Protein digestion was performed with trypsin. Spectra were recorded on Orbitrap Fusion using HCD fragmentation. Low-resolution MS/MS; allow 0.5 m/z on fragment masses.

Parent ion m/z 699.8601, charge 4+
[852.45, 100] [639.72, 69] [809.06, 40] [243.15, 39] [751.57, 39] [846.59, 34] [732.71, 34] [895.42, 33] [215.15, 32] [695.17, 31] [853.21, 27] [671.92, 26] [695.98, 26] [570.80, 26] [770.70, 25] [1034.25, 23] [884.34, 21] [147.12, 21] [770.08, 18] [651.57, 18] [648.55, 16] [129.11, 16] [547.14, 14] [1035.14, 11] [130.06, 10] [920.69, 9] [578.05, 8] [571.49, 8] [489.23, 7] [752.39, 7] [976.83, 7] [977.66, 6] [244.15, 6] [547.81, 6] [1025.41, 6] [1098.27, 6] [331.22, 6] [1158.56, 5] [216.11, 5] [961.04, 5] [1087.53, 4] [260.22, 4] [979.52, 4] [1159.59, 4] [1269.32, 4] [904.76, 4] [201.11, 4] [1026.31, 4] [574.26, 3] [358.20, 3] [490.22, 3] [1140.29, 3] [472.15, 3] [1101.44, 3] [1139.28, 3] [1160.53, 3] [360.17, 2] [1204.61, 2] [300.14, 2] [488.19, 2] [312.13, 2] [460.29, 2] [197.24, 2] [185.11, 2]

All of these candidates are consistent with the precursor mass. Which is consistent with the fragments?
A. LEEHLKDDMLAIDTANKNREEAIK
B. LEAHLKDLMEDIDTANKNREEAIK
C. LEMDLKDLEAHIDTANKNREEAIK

Select C (LEMDLKDLEAHIDTANKNREEAIK). b and y ions matched: 17 for A, 17 for B and 26 for C.

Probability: 99%
Peak identities: 147.12 [y1], 260.22 [y2], 331.22 [y3], 460.29 [y4], 1101.44 [y9], 695.17 [y12 2+], 751.57 [y13 2+], 547.14 [y14 3+], 976.83 [y17 2+], 651.57 [y17 3+], 1034.25 [y18 2+], 1098.27 [y19 2+], 732.71 [y19 3+], 770.08 [y20 3+], 852.45 [y22 3+], 895.42 [y23 3+], 243.15 [b2], 489.23 [b4], 1087.53 [b9], 1158.56 [b10], 648.55 [b11 2+], 884.34 [b23 3+], 129.11 [y1-H2O], 215.15 [a2], 574.26 [a5], 570.80 [y15 3+ or b10-H2O 2+], 846.59 [b22 3+ or y15-H2O 2+], 490.22 [b4 isotope], 1159.59 [b10 isotope]